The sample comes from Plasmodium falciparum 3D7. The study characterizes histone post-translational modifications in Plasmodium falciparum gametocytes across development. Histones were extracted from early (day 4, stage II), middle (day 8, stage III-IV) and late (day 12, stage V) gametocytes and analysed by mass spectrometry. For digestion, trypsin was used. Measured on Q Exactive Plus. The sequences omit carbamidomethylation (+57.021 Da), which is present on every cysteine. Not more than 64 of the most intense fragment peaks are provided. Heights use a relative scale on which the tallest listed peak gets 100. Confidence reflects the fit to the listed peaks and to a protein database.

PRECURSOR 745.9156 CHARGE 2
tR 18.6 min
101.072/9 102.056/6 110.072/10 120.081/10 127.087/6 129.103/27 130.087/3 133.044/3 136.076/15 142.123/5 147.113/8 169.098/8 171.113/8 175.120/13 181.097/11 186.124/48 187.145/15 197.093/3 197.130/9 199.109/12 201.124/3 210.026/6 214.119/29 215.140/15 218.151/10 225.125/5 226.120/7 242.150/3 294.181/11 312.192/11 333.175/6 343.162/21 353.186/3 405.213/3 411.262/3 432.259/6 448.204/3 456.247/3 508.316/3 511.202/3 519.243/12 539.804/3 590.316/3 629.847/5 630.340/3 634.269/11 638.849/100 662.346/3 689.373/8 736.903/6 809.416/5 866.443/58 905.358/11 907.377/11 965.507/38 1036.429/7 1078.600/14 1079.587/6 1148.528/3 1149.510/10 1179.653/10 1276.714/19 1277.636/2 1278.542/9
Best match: LTPTLVGFTEKER
How sure: 0.99
PTMs: none
Chemical formula: C67H111N17O21
Calculated mass: 1489.8140 Da
Backbone bonds with an ion: 10 of 12
Source protein: Heat shock protein 110 (PF3D7_0708800, Q8IC01)
Residues: 34-46
Observed mass: 1489.817 Da
Stretches of unproven order: T9-E10, K11-E12
Peaks accounted for:
101.072/9 [?] 102.056/6 [Imm-E] 110.072/10 [?] 120.081/10 [Imm-F] 127.087/6 [?] 129.103/27 [?] 130.087/3 [?] 133.044/3 [?] 136.076/15 [?] 142.123/5 [?] 147.113/8 [?] 169.098/8 [?] 171.113/8 [int(TP-CO)] 175.120/13 [y1] 181.097/11 [int(TP-H2O)] 186.124/48 [?] 187.145/15 [a2] 197.093/3 [?] 197.130/9 [b2-H2O] 199.109/12 [int(TP)] 201.124/3 [?] 210.026/6 [?] 214.119/29 [?] 215.140/15 [b2] 218.151/10 [?] 225.125/5 [?] 226.120/7 [?] 242.150/3 [?] 294.181/11 [b3-H2O] 312.192/11 [b3] 333.175/6 [?] 343.162/21 [?] 353.186/3 [?] 405.213/3 [y6++] 411.262/3 [int(PTLV)] 432.259/6 [y3] 448.204/3 [?] 456.247/3 [?] 508.316/3 [b5-H2O] 511.202/3 [?] 519.243/12 [?] 539.804/3 [y9++] 590.316/3 [y10++] 629.847/5 [y11-H2O++] 630.340/3 [y11-NH3++] 634.269/11 [?] 638.849/100 [y11++] 662.346/3 [y5] 689.373/8 [y12++] 736.903/6 [prec-H2O++] 809.416/5 [y6] 866.443/58 [y7] 905.358/11 [?] 907.377/11 [?] 965.507/38 [y8] 1036.429/7 [?] 1078.600/14 [y9] 1079.587/6 [?] 1148.528/3 [?] 1149.510/10 [?] 1179.653/10 [y10] 1276.714/19 [y11] 1277.636/2 [?] 1278.542/9 [?]